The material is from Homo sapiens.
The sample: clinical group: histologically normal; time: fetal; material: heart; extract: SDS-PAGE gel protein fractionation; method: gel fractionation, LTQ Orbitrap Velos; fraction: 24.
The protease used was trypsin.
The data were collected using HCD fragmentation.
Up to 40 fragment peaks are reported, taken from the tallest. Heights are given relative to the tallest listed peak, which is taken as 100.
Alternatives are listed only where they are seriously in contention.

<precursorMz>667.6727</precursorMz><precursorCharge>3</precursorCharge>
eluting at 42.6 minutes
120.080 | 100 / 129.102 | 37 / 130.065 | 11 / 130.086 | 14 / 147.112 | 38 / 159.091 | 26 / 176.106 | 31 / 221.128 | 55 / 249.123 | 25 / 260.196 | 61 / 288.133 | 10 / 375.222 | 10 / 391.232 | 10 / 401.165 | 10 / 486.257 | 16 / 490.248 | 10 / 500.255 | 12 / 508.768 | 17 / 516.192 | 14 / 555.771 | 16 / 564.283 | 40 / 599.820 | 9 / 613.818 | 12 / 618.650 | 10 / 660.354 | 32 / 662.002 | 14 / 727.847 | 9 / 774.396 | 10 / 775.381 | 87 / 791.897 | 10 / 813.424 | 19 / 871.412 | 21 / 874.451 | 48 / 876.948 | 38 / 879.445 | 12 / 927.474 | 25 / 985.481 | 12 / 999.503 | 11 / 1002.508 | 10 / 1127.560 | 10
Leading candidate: FTGIKHEWQVN(+0.98)GLDDIK 0.99
PTMs: deamidation on N11
Formula: C91H137N23O28
Monoisotopic mass: 2000.0003 Da
Explained intensity: 86%
Backbone bonds with an ion: 13 of 16
Protein's organism: Homo sapiens
Order not shown by the fragments: G3-I4, H6-E7, G12-L13
Fragment assignments:
- immonium F, 120.08
- y1-H2O, 129.10
- y1-NH3, 130.09
- y1, 147.11
- immonium W, 159.09
- a2, 221.13
- b2, 249.12
- y2, 260.20
- b3-H2O, 288.13
- y3, 375.22
- int. N(+0.98)GLD, 401.17
- y4, 490.25
- b8²⁺, 500.26
- b9-NH3²⁺, 555.77
- b9²⁺, 564.28
- b10²⁺, 613.82
- y16³⁺, 618.65
- y6, 660.35
- p-NH3³⁺, 662.00
- y12²⁺, 727.85
- y7, 775.38
- y13²⁺, 791.90
- b7, 813.42
- b15²⁺, 871.41
- y8, 874.45
- y15²⁺, 876.95
- y16²⁺, 927.47
- y9-NH3, 985.48
- b8, 999.50
- y9, 1002.51
- b9, 1127.56